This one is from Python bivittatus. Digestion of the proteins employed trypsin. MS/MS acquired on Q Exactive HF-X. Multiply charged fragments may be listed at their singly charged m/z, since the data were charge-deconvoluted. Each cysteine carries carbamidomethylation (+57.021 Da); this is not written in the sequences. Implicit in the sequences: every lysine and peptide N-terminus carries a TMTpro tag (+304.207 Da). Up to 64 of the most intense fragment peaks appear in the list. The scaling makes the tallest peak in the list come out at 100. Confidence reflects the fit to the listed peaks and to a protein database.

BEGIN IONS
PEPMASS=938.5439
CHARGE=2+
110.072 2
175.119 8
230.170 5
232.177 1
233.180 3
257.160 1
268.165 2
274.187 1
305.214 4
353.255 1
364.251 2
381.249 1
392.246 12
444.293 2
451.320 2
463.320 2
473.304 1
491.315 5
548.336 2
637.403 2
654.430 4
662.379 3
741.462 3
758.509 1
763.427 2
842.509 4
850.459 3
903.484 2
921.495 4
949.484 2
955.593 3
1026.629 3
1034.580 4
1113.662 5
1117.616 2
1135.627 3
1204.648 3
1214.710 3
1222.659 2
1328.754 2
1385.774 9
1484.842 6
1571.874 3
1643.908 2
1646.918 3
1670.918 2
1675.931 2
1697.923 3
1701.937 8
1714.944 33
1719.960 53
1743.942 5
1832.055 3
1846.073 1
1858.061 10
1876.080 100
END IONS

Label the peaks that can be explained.
175.119  y1
257.160  y2-NH3
268.165  internal PLG
274.187  y2
305.214  tag ion
364.251  a1
381.249  internal PLGI
392.246  b1
444.293  y4
463.320  a2
473.304  b2-H2O
491.315  b2
548.336  b3
637.403  y6-NH3
654.430  y6
662.379  b4
741.462  y7
763.427  b5
842.509  y8
850.459  b6
903.484  b7-H2O
921.495  b7
955.593  y9
1026.629  y10
1034.580  b8
1113.662  y11
1117.616  b9-H2O
1135.627  b9
1204.648  b10-H2O
1214.710  y12
1222.659  b10
1328.754  y13
1385.774  y14
1484.842  y15
1876.080  parent

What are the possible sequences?
SVGNTSALTSPLGIVR (near certain)